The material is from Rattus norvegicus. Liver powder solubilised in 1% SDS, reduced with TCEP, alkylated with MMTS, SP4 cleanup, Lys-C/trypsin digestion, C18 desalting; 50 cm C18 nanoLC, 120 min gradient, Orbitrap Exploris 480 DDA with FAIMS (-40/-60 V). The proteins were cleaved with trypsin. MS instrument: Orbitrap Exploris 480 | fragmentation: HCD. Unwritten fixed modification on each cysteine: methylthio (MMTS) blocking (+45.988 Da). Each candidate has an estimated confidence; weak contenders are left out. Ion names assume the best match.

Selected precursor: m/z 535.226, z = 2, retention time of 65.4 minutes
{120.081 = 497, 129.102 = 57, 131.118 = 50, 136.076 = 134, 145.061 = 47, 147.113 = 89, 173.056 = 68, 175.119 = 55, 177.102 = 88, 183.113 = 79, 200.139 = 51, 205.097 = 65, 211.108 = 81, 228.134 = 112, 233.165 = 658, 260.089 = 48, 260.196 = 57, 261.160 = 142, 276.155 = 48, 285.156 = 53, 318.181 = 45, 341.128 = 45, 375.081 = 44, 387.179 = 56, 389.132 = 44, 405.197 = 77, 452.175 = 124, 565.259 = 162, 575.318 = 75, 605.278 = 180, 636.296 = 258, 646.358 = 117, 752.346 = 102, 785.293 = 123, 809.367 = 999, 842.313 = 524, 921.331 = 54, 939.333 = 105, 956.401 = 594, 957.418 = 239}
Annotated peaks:
175.119	y1
200.139	a2
211.108	b2-NH3
228.134	b2
285.156	b3
452.175	y3
565.259	y4
636.296	y5
785.293	y6
842.313	y7
939.333	y8-NH3
Peptide call: INGCAIQCR (confidence 99%)
Mods: only the fixed ones
Molecular formula: C40H72N14O12S4
Intensity explained: 26%
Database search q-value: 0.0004
Protein match: Pyruvate carboxylase, mitochondrial (Pc, P52873)
Protein positions: 369-377
Precursor neutral mass: 1068.437 Da
Order not fixed by the main ion series: I1-N2, Q7-C8
Likely also present: IFGFAEEEK (2+, m/z 535.26): y1 147.113, b2 261.160, y2 276.155, b3 318.181, y3 405.197, y5 605.278, y6 752.346, y7 809.367